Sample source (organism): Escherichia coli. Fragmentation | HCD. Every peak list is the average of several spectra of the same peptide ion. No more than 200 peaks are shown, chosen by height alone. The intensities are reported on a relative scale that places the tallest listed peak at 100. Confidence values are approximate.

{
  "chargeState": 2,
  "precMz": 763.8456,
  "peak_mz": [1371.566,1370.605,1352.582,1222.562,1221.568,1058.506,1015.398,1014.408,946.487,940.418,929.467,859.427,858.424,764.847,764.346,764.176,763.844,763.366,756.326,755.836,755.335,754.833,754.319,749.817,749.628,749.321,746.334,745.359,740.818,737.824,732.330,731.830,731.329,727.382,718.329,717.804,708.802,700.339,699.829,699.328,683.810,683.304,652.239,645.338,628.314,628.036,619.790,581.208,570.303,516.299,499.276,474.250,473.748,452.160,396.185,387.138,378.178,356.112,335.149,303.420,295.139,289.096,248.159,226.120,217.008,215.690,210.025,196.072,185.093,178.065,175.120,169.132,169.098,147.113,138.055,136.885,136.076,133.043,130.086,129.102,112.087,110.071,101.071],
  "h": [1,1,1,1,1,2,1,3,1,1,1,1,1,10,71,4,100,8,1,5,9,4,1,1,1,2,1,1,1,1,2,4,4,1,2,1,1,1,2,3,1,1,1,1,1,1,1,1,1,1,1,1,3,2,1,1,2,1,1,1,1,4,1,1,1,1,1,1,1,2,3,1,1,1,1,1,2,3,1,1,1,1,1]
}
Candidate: C[Carbamidomethyl]QYEAMVEANRR (confidence 0.99)
Molecular formula: C61H99N21O21S2; Monoisotopic mass: 1525.6766 Da; Intensity explained: 78%; Order not shown by the fragments: C1-Q2, M6-V7, A9-R11
Assignments:
| m/z | ion |
|---|---|
| 101.071 | immonium Q |
| 112.087 | immonium R-NH3 |
| 133.043 | a1 |
| 136.076 | immonium Y |
| 175.120 | y1 |
| 289.096 | b2 |
| 452.160 | b3 |
| 473.748 | y8++ |
| 474.250 | y8++ isotope |
| 499.276 | y4-NH3 |
| 516.299 | y4 |
| 581.208 | b4 |
| 619.790 | y10++ |
| 628.314 | y5-NH3 |
| 645.338 | y5 |
| 652.239 | b5 |
| 727.382 | y6-NH3 |
| 754.833 | precursor-H2O++ |
| 755.335 | precursor-NH3++ |
| 755.836 | precursor-NH3++ isotope |
| 756.326 | precursor-NH3++ 2nd isotope |
| 763.844 | precursor++ |
| 764.346 | precursor++ isotope |
| 764.847 | precursor++ 2nd isotope |
| 858.424 | y7-NH3 |
| 859.427 | y7-NH3 isotope |
| 929.467 | y8-NH3 |
| 946.487 | y8 |
| 1058.506 | y9-NH3 |
| 1221.568 | y10-NH3 |
| 1222.562 | y10-NH3 isotope |
| 1352.582 | b11 |